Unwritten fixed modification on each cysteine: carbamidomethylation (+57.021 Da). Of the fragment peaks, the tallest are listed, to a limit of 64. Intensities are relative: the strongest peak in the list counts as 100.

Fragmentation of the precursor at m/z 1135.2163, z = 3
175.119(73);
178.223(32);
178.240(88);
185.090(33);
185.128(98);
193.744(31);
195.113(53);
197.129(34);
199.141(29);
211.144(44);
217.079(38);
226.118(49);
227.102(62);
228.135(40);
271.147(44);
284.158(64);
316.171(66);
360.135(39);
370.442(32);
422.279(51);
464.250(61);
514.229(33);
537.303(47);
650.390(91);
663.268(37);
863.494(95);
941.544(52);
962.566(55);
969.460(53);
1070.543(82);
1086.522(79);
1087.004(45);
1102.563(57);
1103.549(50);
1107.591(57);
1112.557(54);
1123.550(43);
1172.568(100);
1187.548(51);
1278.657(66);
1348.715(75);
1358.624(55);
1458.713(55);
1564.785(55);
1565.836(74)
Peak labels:
422.279	y3
537.303	y4
650.390	y5
863.494	y7
962.566	y8
185.128	b2
316.171	b3
Peptide: LAMLSQCQALSQACNYSEGETVVNVLDFKK, probability 0.60
Measured neutral mass: 3402.627 Da

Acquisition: organism=Mus musculus. Sample details: strain: C57; material: sensorimotor cortex homogenate; treatment: alpha-synuclein preformed fibrils; time: 3 months post-injection; extract: phosphopeptide enrichment (PolyMAC). The sample was digested using trypsin. Spectra from Orbitrap Fusion Lumos, fragmentation method HCD.